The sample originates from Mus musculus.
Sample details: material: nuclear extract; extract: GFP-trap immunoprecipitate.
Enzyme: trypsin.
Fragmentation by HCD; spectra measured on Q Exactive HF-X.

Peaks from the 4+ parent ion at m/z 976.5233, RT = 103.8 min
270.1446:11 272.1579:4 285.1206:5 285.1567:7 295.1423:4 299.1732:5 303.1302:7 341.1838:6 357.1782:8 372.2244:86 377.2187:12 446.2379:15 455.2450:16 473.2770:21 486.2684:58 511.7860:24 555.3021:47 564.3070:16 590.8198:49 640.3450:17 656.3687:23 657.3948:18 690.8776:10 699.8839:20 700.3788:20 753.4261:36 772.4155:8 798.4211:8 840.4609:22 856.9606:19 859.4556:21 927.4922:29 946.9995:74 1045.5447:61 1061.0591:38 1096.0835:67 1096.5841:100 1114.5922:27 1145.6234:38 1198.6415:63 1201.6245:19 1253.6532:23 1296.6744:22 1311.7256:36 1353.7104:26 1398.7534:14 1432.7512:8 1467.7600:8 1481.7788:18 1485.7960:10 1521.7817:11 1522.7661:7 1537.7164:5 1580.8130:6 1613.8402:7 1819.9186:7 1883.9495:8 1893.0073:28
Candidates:
1) RLTDPGLSSLSALSSQVANLPNTVQHMLLSDALTPQK (near certain, 99%)
PTMs: none
Molecular formula: C168H284N48O56S
Calculated monoisotopic mass: 3902.0572 Da
Error: +1.8 ppm
Share of listed intensity explained: 79%
Bonds covered: 20 of 36
Assigned peaks:
372.2244: y_3
473.2770: y_4
657.3948: y_6
772.4155: y_7
859.4556: y_8
1353.7104: y_12
1481.7788: y_13
1893.0073: y_17
946.9995: y_17²⁺
1096.0835: y_20²⁺
1145.6234: y_21²⁺
1296.6744: y_24²⁺
486.2684: b_4
640.3450: b_6
753.4261: b_7
377.2187: b_7²⁺
840.4609: b_8
927.4922: b_9
564.3070: b_11²⁺
1198.6415: b_12
1311.7256: b_13
656.3687: b_13²⁺
1398.7534: b_14
699.8839: b_14²⁺
1485.7960: b_15
1613.8402: b_16
856.9606: b_17²⁺
455.2450: b_9-H2O²⁺
511.7860: b_10-H2O²⁺
555.3021: b_11-H2O²⁺
590.8198: b_12-H2O²⁺
690.8776: b_14-H2O²⁺
798.4211: b_16-H2O²⁺
285.1206: internal-SSQ-H2O
285.1567: internal-VAN
299.1732: internal-QVA
303.1302: internal-SSQ
1096.5841: y_20²⁺ iso1